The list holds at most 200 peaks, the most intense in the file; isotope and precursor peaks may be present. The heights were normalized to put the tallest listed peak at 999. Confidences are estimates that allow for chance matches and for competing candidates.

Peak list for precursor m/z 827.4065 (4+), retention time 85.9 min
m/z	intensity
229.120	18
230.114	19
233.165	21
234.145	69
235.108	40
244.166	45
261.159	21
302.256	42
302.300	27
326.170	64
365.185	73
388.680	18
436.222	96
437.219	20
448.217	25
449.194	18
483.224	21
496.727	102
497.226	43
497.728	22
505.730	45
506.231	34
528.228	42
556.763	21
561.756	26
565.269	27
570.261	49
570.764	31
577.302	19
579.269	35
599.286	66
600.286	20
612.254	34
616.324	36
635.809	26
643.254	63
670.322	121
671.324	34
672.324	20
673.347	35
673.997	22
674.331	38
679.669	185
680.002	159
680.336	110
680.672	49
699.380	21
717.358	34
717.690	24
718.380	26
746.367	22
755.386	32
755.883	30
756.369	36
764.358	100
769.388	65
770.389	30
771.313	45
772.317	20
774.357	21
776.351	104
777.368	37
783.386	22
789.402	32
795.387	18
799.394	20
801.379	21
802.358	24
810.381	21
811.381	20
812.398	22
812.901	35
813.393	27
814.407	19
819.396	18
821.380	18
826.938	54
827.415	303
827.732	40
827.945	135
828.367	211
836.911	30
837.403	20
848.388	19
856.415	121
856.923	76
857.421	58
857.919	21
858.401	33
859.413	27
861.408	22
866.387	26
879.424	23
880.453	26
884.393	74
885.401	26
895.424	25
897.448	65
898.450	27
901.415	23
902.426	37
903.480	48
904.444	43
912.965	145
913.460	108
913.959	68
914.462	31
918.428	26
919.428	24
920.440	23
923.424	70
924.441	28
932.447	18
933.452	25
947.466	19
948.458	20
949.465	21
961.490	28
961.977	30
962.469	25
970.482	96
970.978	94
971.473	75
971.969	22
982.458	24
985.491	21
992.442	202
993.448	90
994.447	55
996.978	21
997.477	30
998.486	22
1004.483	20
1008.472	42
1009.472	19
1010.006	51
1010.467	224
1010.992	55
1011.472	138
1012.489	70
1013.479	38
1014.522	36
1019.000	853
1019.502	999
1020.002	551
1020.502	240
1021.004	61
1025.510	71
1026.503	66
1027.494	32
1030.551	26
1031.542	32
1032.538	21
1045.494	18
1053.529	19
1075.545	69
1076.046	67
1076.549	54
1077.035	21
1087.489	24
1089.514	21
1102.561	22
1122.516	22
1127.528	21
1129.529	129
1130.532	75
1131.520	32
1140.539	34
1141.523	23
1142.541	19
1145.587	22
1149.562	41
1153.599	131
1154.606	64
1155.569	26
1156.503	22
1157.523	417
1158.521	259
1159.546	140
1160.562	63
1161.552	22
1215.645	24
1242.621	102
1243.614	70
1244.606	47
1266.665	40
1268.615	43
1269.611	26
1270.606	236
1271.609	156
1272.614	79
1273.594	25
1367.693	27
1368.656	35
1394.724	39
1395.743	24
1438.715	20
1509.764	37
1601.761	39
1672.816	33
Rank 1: MRVTQGCFSFLPDLSDDQIKQQVAYAMSK - confident, 99%
Calculated monoisotopic mass: 3305.5883 Da
Error: +2.6 ppm
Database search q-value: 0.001
Protein match: Multifunctional fusion protein (rbcS, D1J7D7)
Protein's organism: Ectocarpus siliculosus
Order not fixed by the main ion series: M1-Q5, S28-K29
Fragment ions:
int DL 229.120
int TQ 230.114
int FL-CO 233.165
y2 234.145
int FS 235.108
int FL 261.159
int LPD 326.170
y3 365.185
b7^2+ 388.680
y4 436.222
b9-H2O^2+ 496.727
b9-H2O^2+ isotope 497.226
b9-H2O^2+ 2nd isotope 497.728
b9^2+ 505.730
b9^2+ isotope 506.231
int PDLSD 528.228
b10-H2O^2+ 570.261
b10-H2O^2+ isotope 570.764
y10^2+ 577.302
b10^2+ 579.269
y5 599.286
y5 isotope 600.286
b5 616.324
b11^2+ 635.809
int PDLSDD 643.254
y6 670.322
y6 isotope 671.324
y6 2nd isotope 672.324
b6 673.347
y18^3+ 679.669
y18^3+ isotope 680.002
y18^3+ 2nd isotope 680.336
y18^3+ 3rd isotope 680.672
y19^3+ 717.358
y19^3+ isotope 717.690
y13^2+ 755.386
y13^2+ isotope 755.883
y7 769.388
y7 isotope 770.389
b7 776.351
y21^3+ 795.387
y14^2+ 812.901
y15^2+ 856.415
y15^2+ isotope 856.923
y15^2+ 2nd isotope 857.421
y15^2+ 3rd isotope 857.919
y8-H2O 879.424
a8 895.424
y8 897.448
y8 isotope 898.450
y16-NH3^2+ 904.444
y16^2+ 912.965
y16^2+ isotope 913.460
y16^2+ 2nd isotope 913.959
y16^2+ 3rd isotope 914.462
b8 923.424
y17-NH3^2+ 961.977
y17^2+ 970.482
y17^2+ isotope 970.978
y17^2+ 2nd isotope 971.473
y17^2+ 3rd isotope 971.969
a9 982.458
b9-H2O 992.442
b9-H2O isotope 993.448
b9-H2O 2nd isotope 994.447
y9-NH3 1008.472
y9-NH3 isotope 1009.472
y18-H2O^2+ 1010.006
b9 1010.467
b9 isotope 1011.472
y18^2+ 1019.000
y18^2+ isotope 1019.502
y18^2+ 2nd isotope 1020.002
y18^2+ 3rd isotope 1020.502
y9 1025.510
y19^2+ 1075.545
y19^2+ isotope 1076.046
y19^2+ 2nd isotope 1076.549
a10 1129.529
a10 isotope 1130.532
y10 1153.599
y10 isotope 1154.606
b10 1157.523
b10 isotope 1158.521
y11 1266.665
b11 1270.606
b11 isotope 1271.609
b11 2nd isotope 1272.614
y12 1394.724
y13 1509.764

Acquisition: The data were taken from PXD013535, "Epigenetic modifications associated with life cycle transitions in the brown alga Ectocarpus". Organism of origin: Ectocarpus siliculosus. Experimental condition: strain: Ec32; material: histones from isolated nuclei; extract: acid-extracted histones, SDS-PAGE gel band, protease digest. Proteins were subjected to digestion with trypsin. Which instrument and fragmentation? Q Exactive HF-X and HCD.